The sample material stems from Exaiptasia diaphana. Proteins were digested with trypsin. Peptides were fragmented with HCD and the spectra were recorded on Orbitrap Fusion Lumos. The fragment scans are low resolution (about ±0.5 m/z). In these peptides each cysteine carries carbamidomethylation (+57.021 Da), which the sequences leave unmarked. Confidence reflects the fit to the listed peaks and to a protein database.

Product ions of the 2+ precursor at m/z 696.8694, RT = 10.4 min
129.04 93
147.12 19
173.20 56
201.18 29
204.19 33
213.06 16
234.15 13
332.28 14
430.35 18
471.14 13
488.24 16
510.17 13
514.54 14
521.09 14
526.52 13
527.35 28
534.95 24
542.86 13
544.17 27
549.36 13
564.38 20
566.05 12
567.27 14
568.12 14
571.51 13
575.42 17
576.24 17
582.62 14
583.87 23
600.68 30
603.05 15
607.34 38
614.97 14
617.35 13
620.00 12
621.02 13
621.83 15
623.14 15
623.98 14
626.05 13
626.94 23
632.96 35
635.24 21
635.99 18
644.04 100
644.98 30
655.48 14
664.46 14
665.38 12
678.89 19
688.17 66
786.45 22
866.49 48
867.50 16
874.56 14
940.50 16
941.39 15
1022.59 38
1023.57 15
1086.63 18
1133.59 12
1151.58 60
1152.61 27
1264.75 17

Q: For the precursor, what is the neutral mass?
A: Applying (m/z − 1.00728) × 2 yields 1391.724 Da.

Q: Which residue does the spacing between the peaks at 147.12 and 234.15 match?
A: A gap of 87.03 fits serine (S), residue mass 87.03.

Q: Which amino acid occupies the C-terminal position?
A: Lysine [K].

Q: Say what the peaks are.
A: y1-H2O (129.04), y1 (147.12), y2 (234.15), b5 (527.35), b6-NH3 or y12-H2O^2 (567.27), y6 (607.34), y13^2 (632.96), prec-H2O^2 (688.17), b8 (786.45), y9 (866.49), y9+i (867.50), y11 (1022.59), y11+i (1023.57), y12-H2O (1133.59), y12 (1151.58), y12+i (1152.61), y13 (1264.75)

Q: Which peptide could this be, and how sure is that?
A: KIEGVGSDSGKTSK 0.99

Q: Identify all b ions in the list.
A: b5 and b8.

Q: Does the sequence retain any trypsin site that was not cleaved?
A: The enzyme failed to cut after K1 and K11, giving a count of 2.